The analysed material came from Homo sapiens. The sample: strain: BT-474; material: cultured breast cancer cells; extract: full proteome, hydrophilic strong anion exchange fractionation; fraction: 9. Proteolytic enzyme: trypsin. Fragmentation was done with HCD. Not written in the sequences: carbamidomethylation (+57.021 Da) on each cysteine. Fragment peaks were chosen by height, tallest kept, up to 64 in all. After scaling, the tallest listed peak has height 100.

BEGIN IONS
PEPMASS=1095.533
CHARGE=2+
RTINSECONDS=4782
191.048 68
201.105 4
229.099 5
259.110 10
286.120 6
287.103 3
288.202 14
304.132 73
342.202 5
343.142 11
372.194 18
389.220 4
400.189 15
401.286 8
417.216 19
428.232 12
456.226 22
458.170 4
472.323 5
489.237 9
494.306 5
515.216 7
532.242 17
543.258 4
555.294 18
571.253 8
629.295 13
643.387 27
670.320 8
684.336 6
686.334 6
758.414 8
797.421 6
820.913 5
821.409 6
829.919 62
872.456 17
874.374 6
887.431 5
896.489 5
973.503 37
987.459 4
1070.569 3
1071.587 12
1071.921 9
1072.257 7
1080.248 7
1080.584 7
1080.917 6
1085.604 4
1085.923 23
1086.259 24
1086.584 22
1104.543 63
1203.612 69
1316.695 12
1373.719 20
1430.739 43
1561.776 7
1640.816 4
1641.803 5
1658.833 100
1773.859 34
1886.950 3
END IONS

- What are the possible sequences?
    (+43.01)-M(+15.99)LLDPMGGIVMTNDGNAILR (confidence 0.99)

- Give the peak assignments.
  b1 = 191.048, int PM-CO = 201.105, int PM = 229.099, b2-H2O = 286.120, y2 = 288.202, b2 = 304.132, int LLD = 342.202, int PMGG = 343.142, a3 = 389.220, y3 = 401.286, b3 = 417.216, int PMGGI = 456.226, y4 = 472.323, b4 = 532.242, int PMGGIV = 555.294, b5 = 629.295, y6 = 643.387, y7 = 758.414, y16-H2O(2+) = 820.913, y16-NH3(2+) = 821.409, y16(2+) = 829.919, y8 = 872.456, b8 = 874.374, y17(2+) = 887.431, y9 = 973.503, b9 = 987.459, y10 = 1104.543, y11 = 1203.612, y12 = 1316.695, y13 = 1373.719, y14 = 1430.739, y15 = 1561.776, y16-H2O = 1640.816, y16-NH3 = 1641.803, y16 = 1658.833, y17 = 1773.859, y18 = 1886.950

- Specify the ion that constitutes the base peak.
  m/z 1658.833 corresponds to y16, i.e. the last 16 residues (PMGGIVMTNDGNAILR), charge 1+.

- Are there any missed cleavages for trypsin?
  Zero.

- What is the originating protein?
  T-complex protein 1 subunit gamma (CCT3, P49368), residues 49 to 68.

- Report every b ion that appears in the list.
  b1, b2, b3, b4, b5, b8 and b9.